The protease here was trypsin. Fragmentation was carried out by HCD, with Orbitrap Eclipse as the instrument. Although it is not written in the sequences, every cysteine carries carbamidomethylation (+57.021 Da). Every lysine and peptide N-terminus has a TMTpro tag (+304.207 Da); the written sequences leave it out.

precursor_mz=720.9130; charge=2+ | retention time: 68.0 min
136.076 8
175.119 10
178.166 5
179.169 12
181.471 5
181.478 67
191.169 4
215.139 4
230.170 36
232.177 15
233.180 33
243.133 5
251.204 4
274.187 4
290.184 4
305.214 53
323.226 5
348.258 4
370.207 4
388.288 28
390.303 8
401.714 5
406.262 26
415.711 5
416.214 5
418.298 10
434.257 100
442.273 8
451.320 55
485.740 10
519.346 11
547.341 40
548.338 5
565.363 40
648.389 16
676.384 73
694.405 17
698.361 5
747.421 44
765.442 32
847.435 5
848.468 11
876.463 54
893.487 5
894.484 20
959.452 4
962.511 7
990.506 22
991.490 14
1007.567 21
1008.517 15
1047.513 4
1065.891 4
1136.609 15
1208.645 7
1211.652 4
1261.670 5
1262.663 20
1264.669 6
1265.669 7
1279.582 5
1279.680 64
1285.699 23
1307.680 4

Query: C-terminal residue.
Lysine, K.

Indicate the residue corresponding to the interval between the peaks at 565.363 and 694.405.
Observed 129.042, residue mass 129.043, matched to glutamate (E).

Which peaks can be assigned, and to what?
b1	434.257
b3	676.384
y1	451.320
b5	876.463
tag ion	305.214
b4	747.421
b2	547.341
y2	565.363
y4	765.442
a1	406.262
b6	990.506
y6	1007.567
y5	894.484
y3	694.405
a3	648.389
a2	519.346
a5	848.468
a6	962.511
y2-NH3	548.338
IE internal	243.133
IE-CO internal	215.139

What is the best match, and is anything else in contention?
EIEAENK, near certain

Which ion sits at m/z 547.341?
Peak at m/z 547.341, assigned b2: the first 2 residues (EI), charge 1+.